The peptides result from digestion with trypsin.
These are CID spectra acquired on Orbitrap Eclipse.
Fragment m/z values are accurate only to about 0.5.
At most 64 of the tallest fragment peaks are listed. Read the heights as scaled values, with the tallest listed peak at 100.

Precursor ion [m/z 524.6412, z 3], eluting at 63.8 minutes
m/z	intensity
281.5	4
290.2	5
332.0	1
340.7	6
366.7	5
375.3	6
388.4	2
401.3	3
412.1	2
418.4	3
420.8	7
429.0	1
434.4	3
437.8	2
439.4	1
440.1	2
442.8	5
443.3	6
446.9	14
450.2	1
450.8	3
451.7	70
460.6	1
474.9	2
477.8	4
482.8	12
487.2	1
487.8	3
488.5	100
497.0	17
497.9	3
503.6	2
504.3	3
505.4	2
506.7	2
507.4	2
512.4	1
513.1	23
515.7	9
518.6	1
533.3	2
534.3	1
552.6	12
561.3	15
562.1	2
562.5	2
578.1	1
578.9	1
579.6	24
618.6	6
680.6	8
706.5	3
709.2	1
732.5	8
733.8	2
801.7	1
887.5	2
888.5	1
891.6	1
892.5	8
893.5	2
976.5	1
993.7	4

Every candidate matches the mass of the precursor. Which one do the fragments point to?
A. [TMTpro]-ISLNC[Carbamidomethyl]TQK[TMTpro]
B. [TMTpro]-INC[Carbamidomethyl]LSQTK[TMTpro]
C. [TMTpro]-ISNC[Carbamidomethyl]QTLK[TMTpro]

[TMTpro]-ISLNC[Carbamidomethyl]TQK[TMTpro], choice A. Ion types: b and y; matched: 15 for A, 7 for B and 5 for C.

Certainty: 99%
What each peak is:
488.5	b6-H2O²⁺
451.7	y1
579.6	y2
446.9	b5²⁺
552.6	b7-H2O²⁺
892.5	b5
732.5	b4
680.6	y3
420.8	y4²⁺
618.6	b3
993.7	b6
418.4	b1
434.4	y1-NH3
893.5	b5 isotope